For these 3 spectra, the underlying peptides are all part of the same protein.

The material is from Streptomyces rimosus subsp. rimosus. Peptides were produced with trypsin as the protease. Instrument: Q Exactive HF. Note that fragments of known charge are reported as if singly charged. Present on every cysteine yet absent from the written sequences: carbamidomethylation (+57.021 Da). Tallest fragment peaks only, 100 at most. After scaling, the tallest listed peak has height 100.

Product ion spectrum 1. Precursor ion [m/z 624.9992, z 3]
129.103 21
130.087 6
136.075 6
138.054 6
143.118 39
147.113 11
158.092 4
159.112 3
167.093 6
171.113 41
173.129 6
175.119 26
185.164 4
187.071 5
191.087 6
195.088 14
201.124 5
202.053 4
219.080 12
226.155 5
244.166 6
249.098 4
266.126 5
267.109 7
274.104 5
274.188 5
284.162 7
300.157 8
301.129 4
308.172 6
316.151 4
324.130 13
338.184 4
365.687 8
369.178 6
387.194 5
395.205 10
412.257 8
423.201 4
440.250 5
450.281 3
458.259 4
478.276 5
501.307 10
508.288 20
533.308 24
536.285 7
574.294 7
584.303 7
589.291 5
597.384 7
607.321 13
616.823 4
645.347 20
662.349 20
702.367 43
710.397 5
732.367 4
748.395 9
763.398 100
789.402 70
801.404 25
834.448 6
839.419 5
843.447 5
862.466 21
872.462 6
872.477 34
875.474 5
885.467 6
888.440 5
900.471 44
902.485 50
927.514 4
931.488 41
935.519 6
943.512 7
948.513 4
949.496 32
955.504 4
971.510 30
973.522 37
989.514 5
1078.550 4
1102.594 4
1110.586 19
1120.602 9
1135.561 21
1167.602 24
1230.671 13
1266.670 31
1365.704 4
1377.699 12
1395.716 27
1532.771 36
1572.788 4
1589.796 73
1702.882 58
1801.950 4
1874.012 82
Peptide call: AVIGHEVGHALSGHAVYR, probability 0.99
Matched peaks:
y1: 175.119
y2: 338.184
y4: 508.288
y5: 645.347
y6: 702.367
y7: 789.402
y7 2+: 395.205
y8: 902.485
y9: 973.522
y10: 1110.586
y11: 1167.602
y11 2+: 584.303
y12: 1266.670
y13: 1395.716
y14: 1532.771
y15: 1589.796
y16: 1702.882
y17: 1801.950
b2: 171.113
b5: 478.276
b6: 607.321
b9: 900.471
b10: 971.510
b14: 1365.704
y1-NH3: 158.092
y8-NH3: 885.467
y9-H2O: 955.504
y13-H2O: 1377.699
a2: 143.118
a5: 450.281
a9: 872.477
a10: 943.512
internal-GH-CO: 167.093
internal-LS-CO: 173.129
internal-GH: 195.088
internal-LS: 201.124
internal-HE-H2O: 249.098
internal-GHA: 266.126
internal-HE: 267.109
internal-IGH: 308.172
internal-GHE: 324.130
internal-GHEV: 423.201
imm Y: 136.075

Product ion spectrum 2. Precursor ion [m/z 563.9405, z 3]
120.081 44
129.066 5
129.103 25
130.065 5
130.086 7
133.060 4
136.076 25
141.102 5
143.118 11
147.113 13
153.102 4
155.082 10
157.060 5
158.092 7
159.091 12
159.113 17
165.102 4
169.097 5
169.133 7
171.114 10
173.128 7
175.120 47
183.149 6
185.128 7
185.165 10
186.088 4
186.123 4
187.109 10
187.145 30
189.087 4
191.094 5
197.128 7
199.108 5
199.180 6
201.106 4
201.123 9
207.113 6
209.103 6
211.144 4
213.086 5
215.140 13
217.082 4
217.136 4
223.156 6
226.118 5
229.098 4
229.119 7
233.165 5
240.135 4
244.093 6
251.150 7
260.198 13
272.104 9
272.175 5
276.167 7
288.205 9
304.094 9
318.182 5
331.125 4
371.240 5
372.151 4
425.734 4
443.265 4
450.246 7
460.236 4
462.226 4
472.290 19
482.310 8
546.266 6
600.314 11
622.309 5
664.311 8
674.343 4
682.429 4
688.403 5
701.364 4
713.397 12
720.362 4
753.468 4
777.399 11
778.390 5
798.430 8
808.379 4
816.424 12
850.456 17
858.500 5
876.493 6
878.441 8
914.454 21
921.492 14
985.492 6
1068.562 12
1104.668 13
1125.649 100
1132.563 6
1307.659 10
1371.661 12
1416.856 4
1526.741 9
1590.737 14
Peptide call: VSDQQFAHLNDM[Oxidation]LR, probability 0.99
Matched peaks:
y1: 175.120
y2: 288.205
y5: 664.311
y6: 777.399
y7: 914.454
y8: 985.492
y9: 1132.563
y13: 1590.737
b2: 187.109
y1-NH3: 158.092
y3-CH4SO: 371.240
y5-CH4SO: 600.314
y6-CH4SO: 713.397
y7-CH4SO: 850.456
y8-CH4SO: 921.492
y9-CH4SO: 1068.562
y11-NH3: 1371.661
y13-CH4SO: 1526.741
b2-H2O: 169.097
a2: 159.113
internal-SDQ: 331.125
internal-DQQ: 372.151
imm F: 120.081

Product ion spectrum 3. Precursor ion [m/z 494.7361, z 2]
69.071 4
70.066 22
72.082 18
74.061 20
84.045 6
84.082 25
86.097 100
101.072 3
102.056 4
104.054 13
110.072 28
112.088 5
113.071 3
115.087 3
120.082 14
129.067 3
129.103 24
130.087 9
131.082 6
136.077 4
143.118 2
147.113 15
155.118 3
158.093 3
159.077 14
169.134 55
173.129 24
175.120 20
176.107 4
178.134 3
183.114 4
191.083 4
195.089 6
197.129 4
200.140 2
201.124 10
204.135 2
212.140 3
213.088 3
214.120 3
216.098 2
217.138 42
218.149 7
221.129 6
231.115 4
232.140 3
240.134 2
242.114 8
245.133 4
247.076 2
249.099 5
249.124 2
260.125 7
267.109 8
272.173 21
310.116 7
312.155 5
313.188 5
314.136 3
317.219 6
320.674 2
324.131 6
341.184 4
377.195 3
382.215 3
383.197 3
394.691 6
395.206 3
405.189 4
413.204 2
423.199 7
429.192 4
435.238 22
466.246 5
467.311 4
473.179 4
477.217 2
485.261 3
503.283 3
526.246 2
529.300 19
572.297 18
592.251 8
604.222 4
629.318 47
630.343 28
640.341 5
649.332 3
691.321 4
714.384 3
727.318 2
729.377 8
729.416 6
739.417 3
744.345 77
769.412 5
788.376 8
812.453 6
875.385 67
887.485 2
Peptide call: IMDGHYPR, probability 0.99
Matched peaks:
y1: 175.120
y2: 272.173
y3: 435.238
y4: 572.297
y5: 629.318
y6: 744.345
y7: 875.385
b2: 245.133
y1-NH3: 158.093
y6-NH3: 727.318
y7-H2O 2+: 429.192
a2: 217.138
internal-GH: 195.089
internal-MD: 247.076
internal-DGH: 310.116
internal-DGHY: 473.179
imm P: 70.066
imm L/I: 86.097
imm M: 104.054
imm H: 110.072
imm R-NH3: 112.088
imm Y: 136.077

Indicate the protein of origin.
Peptidase M48 domain-containing protein (SRIMR7_27210, A0ABY3Z8P2).

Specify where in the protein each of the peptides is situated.
VSDQQFAHLNDMLR (72-85), AVIGHEVGHALSGHAVYR (136-153), IMDGHYPR (279-286).

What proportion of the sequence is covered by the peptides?
They cover 40 of 375 residues (11%).